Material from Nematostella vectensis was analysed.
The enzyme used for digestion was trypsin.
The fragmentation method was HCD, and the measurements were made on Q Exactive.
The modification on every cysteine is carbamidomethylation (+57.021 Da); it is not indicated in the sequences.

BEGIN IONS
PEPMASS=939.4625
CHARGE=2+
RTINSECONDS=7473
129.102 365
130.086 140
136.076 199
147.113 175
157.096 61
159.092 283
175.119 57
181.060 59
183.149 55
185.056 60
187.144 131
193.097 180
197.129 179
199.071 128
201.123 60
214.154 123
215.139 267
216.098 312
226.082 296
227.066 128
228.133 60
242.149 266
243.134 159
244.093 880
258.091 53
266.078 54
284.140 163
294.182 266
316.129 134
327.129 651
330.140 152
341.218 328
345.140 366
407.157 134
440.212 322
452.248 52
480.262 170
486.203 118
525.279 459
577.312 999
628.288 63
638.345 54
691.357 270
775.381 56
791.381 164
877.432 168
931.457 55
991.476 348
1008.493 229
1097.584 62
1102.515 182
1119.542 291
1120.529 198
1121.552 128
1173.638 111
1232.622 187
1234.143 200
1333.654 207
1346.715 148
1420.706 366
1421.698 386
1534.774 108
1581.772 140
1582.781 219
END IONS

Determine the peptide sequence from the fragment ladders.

Precursor m/z = 939.4625, charge = 2+, neutral mass = 1876.910 Da.

y series | from C-terminus | start H2O + H+ (19.018):
y1 147.113: +128.095 = K
y2 294.182: +147.069 = F
y3 480.262: +186.080 = W
y4 577.312: +97.050 = P
y5 691.357: +114.045 = N
y6 877.432: +186.075 = W
y7 991.476: +114.044 = N
y8 1119.542: +128.066 = Q
y9 1232.622: +113.080 = L/I
y10 1333.654: +101.032 = T
The gap from the last y ion to the whole peptide (MH+) is 544.26, which corresponds to residues left unassigned

b ions, from the N-terminus, starting at a proton (1.007):
b2 244.093: +243.086 = maybe D + Q, or E + N, or G + W; order not shown
b3 345.140: +101.047 = T

The complement of y 1333.654 lies 200.13 from b 345.140: maybe L/I + S, or T + V; order not shown

These steps get as far as <gap 243.086>T<gap 200.13>TLQNWNPWFK, leaving the gaps open. Any L could be I.

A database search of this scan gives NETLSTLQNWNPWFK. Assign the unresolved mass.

NE weighs 243.086, for the gap of 243.086.
LS weighs 200.116, for the gap of 200.13.
Calculated mass 1876.911 Da; observed 1876.910 Da.

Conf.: 99%
Peak identities: 129.10 y1-H2O; 130.09 y1-NH3; 147.11 y1; 159.09 imm. W; 187.14 int. TL-CO; 197.13 int. TL-H2O; 201.12 int. LS; 214.15 int. LQ-CO; 215.14 int. TL; 216.10 a2; 226.08 b2-H2O; 227.07 b2-NH3; 242.15 int. LQ; 244.09 b2; 284.14 int. PW; 294.18 y2; 327.13 b3-H2O; 345.14 b3; 440.21 b4-H2O; 480.26 y3; 577.31 y4; 628.29 b6-H2O; 691.36 y5; 877.43 y6; 991.48 y7; 1102.52 y8-NH3; 1119.54 y8; 1232.62 y9; 1333.65 y10; 1420.71 y11; 1421.70 y11 13C